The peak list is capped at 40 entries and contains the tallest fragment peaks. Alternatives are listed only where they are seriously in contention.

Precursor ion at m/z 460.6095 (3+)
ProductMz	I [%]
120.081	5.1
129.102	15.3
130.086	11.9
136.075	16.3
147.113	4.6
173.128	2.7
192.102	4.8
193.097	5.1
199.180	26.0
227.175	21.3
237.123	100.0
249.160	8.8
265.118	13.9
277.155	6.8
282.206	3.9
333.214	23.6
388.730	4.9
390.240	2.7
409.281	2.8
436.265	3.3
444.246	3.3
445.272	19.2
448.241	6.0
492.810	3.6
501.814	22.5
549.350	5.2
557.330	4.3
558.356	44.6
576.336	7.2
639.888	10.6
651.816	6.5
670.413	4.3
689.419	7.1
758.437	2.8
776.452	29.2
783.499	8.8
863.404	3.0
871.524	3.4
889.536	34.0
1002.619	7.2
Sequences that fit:
1. TYLLLSLKDK(cm)K - fair
Precursor neutral mass: 1378.807 Da
Assigned peaks:
* 129.102 = y1-18
* 130.086 = y1-17
* 136.075 = immonium Y
* 147.113 = y1
* 199.180 = internal LL-28
* 227.175 = internal LL
* 237.123 = a2
* 249.160 = internal YL-28
* 265.118 = b2
* 277.155 = internal YL
* 333.214 = y2
* 388.730 = y6(2+)
* 390.240 = internal YLL
* 436.265 = y7-18(2+)
* 444.246 = internal SLKD
* 445.272 = y7(2+)
* 448.241 = y3
* 492.810 = y8-18(2+)
* 501.814 = y8(2+)
* 549.350 = y9-18(2+)
* 558.356 = y9(2+)
* 576.336 = y4
* 639.888 = y10(2+)
* 689.419 = y5
* 758.437 = y6-18
* 776.452 = y6
* 871.524 = y7-18
* 889.536 = y7
* 1002.619 = y8

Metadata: Conditions of this sample: material: cell lysate; treatment: vehicle (DMSO); time: 4 h. The protein sample was treated with trypsin for digestion. Analysis was carried out on Orbitrap Fusion.